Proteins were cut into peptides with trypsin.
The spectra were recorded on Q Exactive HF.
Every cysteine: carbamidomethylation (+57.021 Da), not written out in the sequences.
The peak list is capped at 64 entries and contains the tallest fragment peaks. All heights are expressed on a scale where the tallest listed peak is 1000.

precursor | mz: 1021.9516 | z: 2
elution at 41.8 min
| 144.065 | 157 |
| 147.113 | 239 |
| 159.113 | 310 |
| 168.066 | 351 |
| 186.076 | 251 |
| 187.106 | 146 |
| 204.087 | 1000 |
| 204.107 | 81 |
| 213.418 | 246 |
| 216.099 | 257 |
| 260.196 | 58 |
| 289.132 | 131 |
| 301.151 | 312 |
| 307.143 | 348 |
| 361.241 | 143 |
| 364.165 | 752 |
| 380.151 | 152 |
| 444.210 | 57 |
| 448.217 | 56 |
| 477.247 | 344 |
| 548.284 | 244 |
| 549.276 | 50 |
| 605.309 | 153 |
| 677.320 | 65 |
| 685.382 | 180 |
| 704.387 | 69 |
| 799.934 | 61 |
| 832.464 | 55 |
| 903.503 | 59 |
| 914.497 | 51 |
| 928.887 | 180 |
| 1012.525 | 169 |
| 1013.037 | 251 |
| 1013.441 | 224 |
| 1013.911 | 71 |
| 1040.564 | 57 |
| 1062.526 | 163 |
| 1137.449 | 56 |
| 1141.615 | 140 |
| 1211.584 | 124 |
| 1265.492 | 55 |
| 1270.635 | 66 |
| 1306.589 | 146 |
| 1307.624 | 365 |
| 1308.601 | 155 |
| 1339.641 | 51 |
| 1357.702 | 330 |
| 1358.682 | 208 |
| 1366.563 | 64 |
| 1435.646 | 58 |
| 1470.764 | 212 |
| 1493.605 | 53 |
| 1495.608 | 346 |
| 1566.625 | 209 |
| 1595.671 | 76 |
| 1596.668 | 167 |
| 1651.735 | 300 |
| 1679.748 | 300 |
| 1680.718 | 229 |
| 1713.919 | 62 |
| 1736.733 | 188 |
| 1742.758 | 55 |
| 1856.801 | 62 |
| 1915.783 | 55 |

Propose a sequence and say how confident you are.
SVNFCEEDRQTEALGCK - 99%

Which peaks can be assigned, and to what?
147.11 [y1] | 307.14 [y2] | 364.17 [y3] | 477.25 [y4] | 548.28 [y5] | 677.32 [y6] | 1062.53 [y9] | 1306.59 [y11] | 1435.65 [y12] | 1595.67 [y13] | 1742.76 [y14] | 1856.80 [y15] | 928.89 [y15(2+)] | 187.11 [b2] | 301.15 [b3] | 448.22 [b4] | 1137.45 [b9] | 1366.56 [b11] | 1495.61 [b12] | 1566.63 [b13] | 1679.75 [b14] | 1736.73 [b15] | 289.13 [y2-H2O] | 159.11 [a2] | 1651.74 [a14] | 1013.44 [parent-NH3(2+)]

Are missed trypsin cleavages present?
1, on the C-terminal side of R9.

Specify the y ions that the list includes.
y1, y2, y3, y4, y5, y6, y9, y11, y12, y13, y14 and y15.

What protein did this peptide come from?
Uncharacterized protein (DPMN_031324, A0A9D4RH80), residues 3010 to 3026.